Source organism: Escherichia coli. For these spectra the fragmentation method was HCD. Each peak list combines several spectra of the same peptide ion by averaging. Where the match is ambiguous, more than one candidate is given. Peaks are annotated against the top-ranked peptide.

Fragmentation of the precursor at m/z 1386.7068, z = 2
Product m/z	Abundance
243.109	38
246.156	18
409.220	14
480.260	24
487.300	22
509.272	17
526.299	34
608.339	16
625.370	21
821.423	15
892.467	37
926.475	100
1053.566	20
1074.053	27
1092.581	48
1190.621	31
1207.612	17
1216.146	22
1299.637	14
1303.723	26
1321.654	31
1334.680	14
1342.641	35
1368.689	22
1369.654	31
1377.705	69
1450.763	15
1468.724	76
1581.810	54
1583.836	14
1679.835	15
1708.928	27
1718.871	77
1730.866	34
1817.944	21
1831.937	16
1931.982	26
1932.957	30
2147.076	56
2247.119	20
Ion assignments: b2 = 243.109 | y2 = 246.156 | y3 = 409.220 | y4 = 480.260 | b5-NH3 = 509.272 | b5 = 526.299 | b6-NH3 = 608.339 | b6 = 625.370 | y7 = 821.423 | y8 = 892.467 | y10 = 1092.581 | y11 = 1207.612 | b24++ = 1299.637 | y12 = 1321.654 | precursor-H2O++ = 1377.705 | y13 = 1468.724 | y14 = 1581.810 | y15 = 1718.871 | y16 = 1817.944 | y17 = 1932.957 | y20 = 2247.119
Matches:
#1 NQVALVSQN(deam)VHLFNDTVANNIAYAR [0.99]
Chemical formula: C121H190N36O39; Share of listed intensity explained: 55%; Source protein: ATP-dependent lipid A-core flippase (msbA, P60752); Position in protein: 417-441; Order not fixed by the main ion series: N1-Q2, V3-L5, S7-Q8, T16-V17, N19-I21